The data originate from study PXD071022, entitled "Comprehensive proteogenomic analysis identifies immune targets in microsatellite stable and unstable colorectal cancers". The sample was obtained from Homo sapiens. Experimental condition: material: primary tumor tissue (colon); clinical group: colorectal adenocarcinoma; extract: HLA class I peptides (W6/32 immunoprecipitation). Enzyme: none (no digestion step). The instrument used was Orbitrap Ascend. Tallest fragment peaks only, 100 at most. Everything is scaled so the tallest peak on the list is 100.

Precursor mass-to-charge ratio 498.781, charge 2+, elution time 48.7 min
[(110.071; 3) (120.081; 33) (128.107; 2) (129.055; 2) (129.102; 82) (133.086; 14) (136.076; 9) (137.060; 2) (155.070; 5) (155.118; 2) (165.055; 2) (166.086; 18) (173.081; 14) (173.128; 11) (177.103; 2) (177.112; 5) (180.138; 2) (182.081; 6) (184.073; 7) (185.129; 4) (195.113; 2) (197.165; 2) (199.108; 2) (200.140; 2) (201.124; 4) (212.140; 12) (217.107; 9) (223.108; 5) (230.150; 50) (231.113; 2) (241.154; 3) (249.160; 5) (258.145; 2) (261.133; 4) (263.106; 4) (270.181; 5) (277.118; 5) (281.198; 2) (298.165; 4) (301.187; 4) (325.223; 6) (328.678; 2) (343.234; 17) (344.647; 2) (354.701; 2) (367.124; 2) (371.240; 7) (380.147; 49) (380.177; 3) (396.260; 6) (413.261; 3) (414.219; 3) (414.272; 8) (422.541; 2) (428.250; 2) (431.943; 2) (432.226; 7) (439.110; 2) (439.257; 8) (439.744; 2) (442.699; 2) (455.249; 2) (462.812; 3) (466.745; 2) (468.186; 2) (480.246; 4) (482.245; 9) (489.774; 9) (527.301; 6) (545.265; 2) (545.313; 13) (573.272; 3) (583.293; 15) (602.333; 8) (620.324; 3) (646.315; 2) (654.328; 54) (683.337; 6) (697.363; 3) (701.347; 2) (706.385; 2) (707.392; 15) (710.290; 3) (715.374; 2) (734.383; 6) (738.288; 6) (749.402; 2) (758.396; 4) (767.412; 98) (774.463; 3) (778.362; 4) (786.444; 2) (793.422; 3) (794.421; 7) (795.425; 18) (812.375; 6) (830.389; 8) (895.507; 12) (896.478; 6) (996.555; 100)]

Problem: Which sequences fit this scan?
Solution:
  TKIATKMGF (99%)

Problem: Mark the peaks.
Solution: y1+ 166.086 | y2+ 223.108 | y4+ 482.245 | y5+ 583.293 | y6+ 654.328 | y7+ 767.412 | y8+ 895.507 | b2+ 230.150 | b3+ 343.234 | b4+ 414.272 | y7-H2O+ 749.402 | y8-H2O++ 439.257 | y8-NH3++ 439.744 | b2-H2O+ 212.140 | b3-H2O+ 325.223 | b4-H2O+ 396.260 | b5-H2O++ 249.160 | parent-H2O++ 489.774 | parent+ 996.555 | int(ATK) 301.187 | int(ATKM) 432.226 | imm F 120.081

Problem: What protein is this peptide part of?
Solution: Lysine-specific demethylase 5B (KDM5B, Q9UGL1), residues 153 to 161.

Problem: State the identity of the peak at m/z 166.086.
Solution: What appears at m/z 166.086 is y1+, namely the last residue (F), charge 1+.

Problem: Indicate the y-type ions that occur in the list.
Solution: y1, y2, y4, y5, y6, y7 and y8.

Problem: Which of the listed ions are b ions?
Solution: b2, b3 and b4.